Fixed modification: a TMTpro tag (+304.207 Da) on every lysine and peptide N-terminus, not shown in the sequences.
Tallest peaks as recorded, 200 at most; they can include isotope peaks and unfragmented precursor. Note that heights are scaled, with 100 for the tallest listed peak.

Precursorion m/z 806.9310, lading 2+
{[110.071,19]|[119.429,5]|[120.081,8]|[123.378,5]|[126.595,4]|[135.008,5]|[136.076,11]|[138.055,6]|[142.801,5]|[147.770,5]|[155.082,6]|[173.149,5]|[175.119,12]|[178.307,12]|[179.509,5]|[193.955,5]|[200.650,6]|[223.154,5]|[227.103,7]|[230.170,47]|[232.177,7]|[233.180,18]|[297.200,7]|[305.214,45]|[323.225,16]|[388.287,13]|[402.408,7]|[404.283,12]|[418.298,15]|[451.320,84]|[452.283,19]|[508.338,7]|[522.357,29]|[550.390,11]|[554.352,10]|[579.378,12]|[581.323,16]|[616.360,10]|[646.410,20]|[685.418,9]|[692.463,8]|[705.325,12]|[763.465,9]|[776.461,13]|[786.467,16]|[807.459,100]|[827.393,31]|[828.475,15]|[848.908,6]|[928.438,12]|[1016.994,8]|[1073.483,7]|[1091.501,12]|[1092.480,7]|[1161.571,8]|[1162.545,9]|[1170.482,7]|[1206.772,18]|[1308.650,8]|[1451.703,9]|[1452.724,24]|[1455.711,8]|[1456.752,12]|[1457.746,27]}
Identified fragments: y1+ (451.320), tag ion (305.214), b4+ (827.393), y2+ (522.357), b1+ (452.283), b2+ (581.323), y4+ (786.467), b5+ (928.438), b6+ (1091.501), immonium Y (136.076), y3+ (685.418), b7+ (1162.545), y7+ (1161.571), immonium F (120.081), b6-H2O+ (1073.483)
Assignment: FEMDTYAK
Estimated confidence: high
Modifications: only the fixed ones
Calculated mass: 1611.8464 Da
Mass error: +0.7 ppm
Share of listed intensity explained: 34%
Backbone bonds with an ion: 6 of 7
Species: Mus musculus

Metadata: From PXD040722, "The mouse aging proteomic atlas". Source organism: Mus musculus. Experimental condition: strain: C57BL/6J; genotype: wild type; mixed in run: ages 6, 15, 24 and 30 months. Proteolytic enzyme: trypsin. Spectra from Orbitrap Fusion Lumos.